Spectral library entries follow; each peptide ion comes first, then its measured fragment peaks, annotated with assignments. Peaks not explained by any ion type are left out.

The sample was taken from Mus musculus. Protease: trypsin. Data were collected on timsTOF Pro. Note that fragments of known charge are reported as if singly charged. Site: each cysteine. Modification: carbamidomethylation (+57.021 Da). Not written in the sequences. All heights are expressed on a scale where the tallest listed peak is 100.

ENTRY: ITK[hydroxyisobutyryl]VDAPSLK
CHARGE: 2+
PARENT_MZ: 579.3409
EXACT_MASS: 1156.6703
No.	m/e	Rel. Int. (%)	label
1	411.265	9.7	b3-H2O
2	429.275	2.8	b3
3	444.284	1.3	y4
4	513.793	2.9	y9-H2O++
5	515.317	6.6	y5
6	528.341	3.9	b4
7	530.280	1.8	int(TK[hydroxyisobutyryl]VD)
8	630.345	26.5	y6
9	643.366	5.3	b5
10	729.412	32.6	y7
11	943.545	37.3	y8
12	1044.591	29.8	y9
13	1157.674	100.0	prec
Match probability: 90%

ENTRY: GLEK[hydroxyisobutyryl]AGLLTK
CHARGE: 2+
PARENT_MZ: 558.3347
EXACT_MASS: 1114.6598
No.	m/e	Rel. Int. (%)	label
1	248.158	5.2	y2
2	343.229	2.9	y3-H2O
3	361.243	8.8	y3
4	486.291	4.9	a4
5	496.275	3.2	b4-H2O
6	514.286	19.4	b4
7	531.349	47.0	y5
8	567.307	6.8	b5-H2O
9	585.323	15.4	b5
10	602.385	66.5	y6
11	727.437	2.5	a7
12	755.431	8.0	b7
13	816.519	48.7	y7
14	868.513	11.5	b8
15	927.548	9.0	y8-H2O
16	945.560	86.9	y8
17	969.562	3.5	b9
18	1058.650	5.4	y9
19	1115.661	100.0	prec
Match probability: 90%

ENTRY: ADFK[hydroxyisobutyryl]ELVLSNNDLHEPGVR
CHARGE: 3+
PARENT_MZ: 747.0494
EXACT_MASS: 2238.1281
No.	m/e	Rel. Int. (%)	label
1	428.259	10.8	y4
2	520.276	3.0	a4
3	548.272	17.0	b4
4	557.307	2.6	y5
5	606.278	3.3	int(DFK[hydroxyisobutyryl]E)
6	610.294	1.7	y11-H2O++
7	677.310	3.7	b5
8	807.454	2.6	y7
9	837.426	1.5	y15-H2O++
10	889.473	9.2	b7
11	922.462	2.8	y8
12	1002.542	4.4	b8
13	1084.565	2.7	y18++
14	1150.557	4.7	y10
15	1237.590	8.0	y11
16	1350.675	36.4	y12
17	1449.744	30.2	y13
18	1562.825	31.7	y14
19	1691.864	64.3	y15
20	1906.001	22.9	y16
21	2036.064	8.7	y17-NH3
22	2053.067	39.7	y17
23	2239.129	100.0	prec
Match probability: 90%